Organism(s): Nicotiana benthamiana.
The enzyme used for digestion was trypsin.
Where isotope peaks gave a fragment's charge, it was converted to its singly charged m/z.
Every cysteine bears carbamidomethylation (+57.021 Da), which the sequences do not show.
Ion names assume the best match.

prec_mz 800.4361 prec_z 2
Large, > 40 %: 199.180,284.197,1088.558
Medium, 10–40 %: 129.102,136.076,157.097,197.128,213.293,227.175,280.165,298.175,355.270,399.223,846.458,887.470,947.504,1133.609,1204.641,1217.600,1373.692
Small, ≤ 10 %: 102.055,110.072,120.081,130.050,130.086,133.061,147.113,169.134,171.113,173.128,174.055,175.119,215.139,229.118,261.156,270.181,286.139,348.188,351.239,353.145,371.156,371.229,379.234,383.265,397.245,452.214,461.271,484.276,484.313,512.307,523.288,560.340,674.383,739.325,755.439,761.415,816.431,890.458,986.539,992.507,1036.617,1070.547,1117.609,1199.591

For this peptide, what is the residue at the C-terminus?
That is lysine (K).

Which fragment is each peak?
[(102.055, "imm(E)"), (129.102, "y1-H2O"), (130.086, "y1-NH3"), (147.113, "y1"), (157.097, "internal-GV"), (171.113, "internal-IG"), (199.180, "a2"), (227.175, "b2"), (229.118, "internal-VE"), (261.156, "y3"), (270.181, "internal-IGV"), (284.197, "b3"), (286.139, "internal-GVE"), (348.188, "y4"), (355.270, "a4"), (383.265, "b4"), (399.223, "internal-IGVE"), (461.271, "y5"), (484.313, "a5"), (512.307, "b5"), (560.340, "y6"), (674.383, "y7"), (761.415, "y8"), (890.458, "y9"), (1070.547, "y11-H2O"), (1088.558, "y11"), (1199.591, "y12-H2O"), (1217.600, "y12"), (1373.692, "y14")]

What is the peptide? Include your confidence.
IIGVEPTESNVLSGGK
Assignment confidence: confident
Also possible: nothing close

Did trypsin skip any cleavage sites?
No site was missed.

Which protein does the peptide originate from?
Cysteine synthase (LOC104219371, A0A1U7W303, Nicotiana sylvestris), residues 267 to 282; it is shared, with other genes numbering 2.

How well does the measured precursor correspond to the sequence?
+3.8 ppm, based on a calculated m/z of 800.4331.

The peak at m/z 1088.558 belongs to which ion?
m/z 1088.558 is identified as y11, representing the last 11 residues (PTESNVLSGGK), charge 1+.